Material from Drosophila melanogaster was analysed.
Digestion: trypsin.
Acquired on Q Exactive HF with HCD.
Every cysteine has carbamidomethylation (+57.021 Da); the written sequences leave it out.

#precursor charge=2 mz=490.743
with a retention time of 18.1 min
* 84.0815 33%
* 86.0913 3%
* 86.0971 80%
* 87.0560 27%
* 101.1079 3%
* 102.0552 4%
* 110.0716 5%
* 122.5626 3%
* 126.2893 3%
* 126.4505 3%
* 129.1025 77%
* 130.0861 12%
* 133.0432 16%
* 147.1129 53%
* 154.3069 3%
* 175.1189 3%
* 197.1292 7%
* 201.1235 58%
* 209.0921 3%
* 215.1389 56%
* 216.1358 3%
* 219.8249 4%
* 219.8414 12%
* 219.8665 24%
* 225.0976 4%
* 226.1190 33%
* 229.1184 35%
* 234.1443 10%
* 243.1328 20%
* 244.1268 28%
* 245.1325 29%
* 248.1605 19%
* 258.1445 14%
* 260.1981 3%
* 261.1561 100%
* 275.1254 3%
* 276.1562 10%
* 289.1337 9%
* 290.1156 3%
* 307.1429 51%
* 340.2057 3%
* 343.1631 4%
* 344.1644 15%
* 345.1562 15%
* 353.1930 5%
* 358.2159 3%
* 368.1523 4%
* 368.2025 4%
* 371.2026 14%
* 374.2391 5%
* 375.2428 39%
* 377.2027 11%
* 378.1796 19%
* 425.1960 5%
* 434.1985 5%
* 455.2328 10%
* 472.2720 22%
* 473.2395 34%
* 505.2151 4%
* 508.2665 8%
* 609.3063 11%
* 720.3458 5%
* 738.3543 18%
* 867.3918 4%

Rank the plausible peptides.
* LEETHHSK (prob. 99%)

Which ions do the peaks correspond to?
84.08 = K-NH3 immonium, 86.10 = L/I immonium, 101.11 = K immonium, 102.06 = E immonium, 110.07 = H immonium, 129.10 = y1-H2O+, 130.09 = y1-NH3+, 147.11 = y1+, 215.14 = a2+, 216.14 = y2-H2O+, 234.14 = y2+, 243.13 = b2+, 353.19 = y3-H2O+, 368.15 = internal-ETH, 371.20 = y3+, 425.20 = y7-H2O++, 434.20 = y7++, 505.22 = internal-ETHH, 508.27 = y4+, 609.31 = y5+, 720.35 = y6-H2O+, 738.35 = y6+, 867.39 = y7+

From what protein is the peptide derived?
Synaptotagmin 1 (Syt1, P21521), residues 34 to 41.

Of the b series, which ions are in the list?
b2.